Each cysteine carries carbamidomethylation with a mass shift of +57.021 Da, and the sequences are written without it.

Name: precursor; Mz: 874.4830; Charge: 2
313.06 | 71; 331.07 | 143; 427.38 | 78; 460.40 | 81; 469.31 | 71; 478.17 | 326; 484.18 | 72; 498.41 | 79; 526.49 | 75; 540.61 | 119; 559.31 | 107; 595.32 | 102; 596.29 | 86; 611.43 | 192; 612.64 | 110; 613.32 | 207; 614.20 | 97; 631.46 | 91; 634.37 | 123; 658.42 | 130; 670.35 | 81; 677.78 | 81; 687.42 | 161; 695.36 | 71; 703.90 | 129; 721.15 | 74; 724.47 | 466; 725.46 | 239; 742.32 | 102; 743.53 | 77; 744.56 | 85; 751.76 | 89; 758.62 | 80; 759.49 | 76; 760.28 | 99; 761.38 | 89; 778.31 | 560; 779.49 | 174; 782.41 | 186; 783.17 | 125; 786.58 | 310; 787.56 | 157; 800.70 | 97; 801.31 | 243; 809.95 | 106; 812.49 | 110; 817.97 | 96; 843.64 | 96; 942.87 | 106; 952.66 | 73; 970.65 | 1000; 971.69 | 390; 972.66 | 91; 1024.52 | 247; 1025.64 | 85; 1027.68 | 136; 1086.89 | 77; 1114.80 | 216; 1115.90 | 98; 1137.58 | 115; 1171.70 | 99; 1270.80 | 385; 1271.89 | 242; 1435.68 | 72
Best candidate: LAKKGILFVGSGVSGGEE
Confidence: 99%
Modified residues: none
Chemical formula: C78H130N20O25
Precursor mass error: -0.1 ppm
Matched intensity: 59%
Cleavages seen: 11 of 17
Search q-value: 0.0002
Protein match: 6-phosphogluconate dehydrogenase, decarboxylating (SPBC660.16, P78812)
Protein's organism: Schizosaccharomyces pombe
Identified fragments:
- y5, 478.17
- y7, 634.37
- y8, 721.15
- y9, 778.31
- y11, 1024.52
- y12, 1137.58
- y15, 1435.68
- y16++, 782.41
- y17++, 817.97
- b5, 498.41
- b6, 611.43
- b7, 724.47
- b9, 970.65
- b10, 1027.68
- b11, 1114.80
- b12, 1171.70
- b13, 1270.80
- y6-H2O, 559.31
- y9-H2O, 760.28
- b9-H2O, 952.66
- a8, 843.64
- b7 isotope, 725.46
- y9 isotope, 779.49
- b9 isotope, 971.69
- y11 isotope, 1025.64
- b11 isotope, 1115.90
- b13 isotope, 1271.89

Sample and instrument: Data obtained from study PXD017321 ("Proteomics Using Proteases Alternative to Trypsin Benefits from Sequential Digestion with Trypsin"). Taxonomy: Schizosaccharomyces pombe OY26. The sample: strain: oy26; material: whole cell lysate; extract: in-gel digest with GluC. The proteins were cleaved with Glu-C. Instrument: LTQ Orbitrap Elite, CID. Fragments were measured at unit resolution, so match them within 0.5 m/z.